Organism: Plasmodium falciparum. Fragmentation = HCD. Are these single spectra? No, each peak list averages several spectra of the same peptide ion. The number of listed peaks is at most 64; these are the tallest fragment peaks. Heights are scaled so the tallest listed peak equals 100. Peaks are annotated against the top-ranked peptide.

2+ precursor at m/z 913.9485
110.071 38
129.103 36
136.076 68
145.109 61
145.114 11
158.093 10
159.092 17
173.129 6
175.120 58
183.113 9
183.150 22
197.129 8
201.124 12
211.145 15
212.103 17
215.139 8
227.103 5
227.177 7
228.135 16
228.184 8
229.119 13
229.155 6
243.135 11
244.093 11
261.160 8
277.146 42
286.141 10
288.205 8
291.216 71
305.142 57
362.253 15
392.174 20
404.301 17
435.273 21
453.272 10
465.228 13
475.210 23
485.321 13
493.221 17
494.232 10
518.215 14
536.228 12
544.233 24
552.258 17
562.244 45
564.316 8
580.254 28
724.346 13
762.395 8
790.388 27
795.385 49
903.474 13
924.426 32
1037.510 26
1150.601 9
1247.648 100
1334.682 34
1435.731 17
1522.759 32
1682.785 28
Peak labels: 145.109 tag ion | 158.093 y1-NH3 | 175.120 y1 | 183.150 internal PL-CO | 211.145 internal PL | 215.139 internal LE-CO | 227.177 internal LL | 243.135 internal LE | 261.160 internal FL | 277.146 a1 | 286.141 internal TSP | 288.205 y2 | 305.142 b1 | 392.174 b2 | 435.273 y3 | 453.272 internal PLLE | 465.228 a3 | 475.210 b3-H2O | 493.221 b3 | 494.232 b3 isotope | 552.258 a4 | 562.244 b4-H2O | 564.316 y4 | 580.254 b4 | 724.346 y5 | 762.395 a6 | 790.388 b6 | 795.385 y6 | 903.474 b7 | 924.426 y7 | 1037.510 y8 | 1150.601 y9 | 1247.648 y10 | 1334.682 y11 | 1435.731 y12 | 1522.759 y13
Plausible peptides:
* (+144.10)-C(+57.02)STSPLLEAC(+57.02)EFLR (prob. 99%)
Modifications: an iTRAQ 4-plex tag on the N-terminus, carbamidomethylation on C1 and carbamidomethylation on C10
Elemental formula: C75[13C]3H127N20[15N]O25S2
Theoretical neutral mass: 1825.8824 Da
Matched intensity: 65%
Cleavages seen: 13 of 13
Order not shown by the fragments: none